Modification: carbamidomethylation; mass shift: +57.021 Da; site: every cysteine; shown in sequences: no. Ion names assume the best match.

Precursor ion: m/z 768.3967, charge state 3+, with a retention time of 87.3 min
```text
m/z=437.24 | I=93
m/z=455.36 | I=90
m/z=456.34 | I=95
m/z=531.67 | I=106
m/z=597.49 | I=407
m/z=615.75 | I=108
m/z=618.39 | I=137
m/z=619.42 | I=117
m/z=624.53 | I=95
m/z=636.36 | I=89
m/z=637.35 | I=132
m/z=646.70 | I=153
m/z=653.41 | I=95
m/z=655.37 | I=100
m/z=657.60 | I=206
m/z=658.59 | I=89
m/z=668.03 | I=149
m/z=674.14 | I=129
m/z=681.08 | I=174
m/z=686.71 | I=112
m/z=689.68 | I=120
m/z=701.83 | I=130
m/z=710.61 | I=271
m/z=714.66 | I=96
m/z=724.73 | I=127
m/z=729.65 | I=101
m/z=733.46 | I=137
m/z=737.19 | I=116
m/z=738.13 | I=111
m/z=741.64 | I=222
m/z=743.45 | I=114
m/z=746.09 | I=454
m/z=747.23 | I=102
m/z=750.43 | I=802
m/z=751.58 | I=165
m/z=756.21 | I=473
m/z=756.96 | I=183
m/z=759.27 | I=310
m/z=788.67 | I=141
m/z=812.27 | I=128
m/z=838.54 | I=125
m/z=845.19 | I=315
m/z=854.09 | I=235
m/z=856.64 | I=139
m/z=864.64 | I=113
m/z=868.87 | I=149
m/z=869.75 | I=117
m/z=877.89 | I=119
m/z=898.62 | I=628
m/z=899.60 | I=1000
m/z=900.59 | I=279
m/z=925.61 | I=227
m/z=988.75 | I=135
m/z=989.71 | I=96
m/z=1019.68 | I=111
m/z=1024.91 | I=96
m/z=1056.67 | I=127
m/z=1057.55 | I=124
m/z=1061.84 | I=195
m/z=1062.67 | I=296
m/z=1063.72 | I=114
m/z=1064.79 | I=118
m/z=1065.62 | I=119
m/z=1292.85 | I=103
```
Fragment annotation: 597.49 (y5+), 710.61 (y6+ +L), 838.54 (y7+ +Q), 925.61 (y8+ +S), 1019.68 (y18++), 733.46 (b13++), 854.09 (b15++ +QL), 788.67 (b7+ or b14-H2O++)
Candidate sequences:
1) QHDVK[Label:13C(6)15N(2)]GDVYQSLSQLPESVR[Label:13C(6)15N(4)] (prob. 65%)

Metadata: The biological material was derived from Staphylococcus aureus subsp. aureus str. Newman. Peptides were generated by digestion with trypsin. The fragments were produced by CID. Fragment tolerance: 0.5 m/z.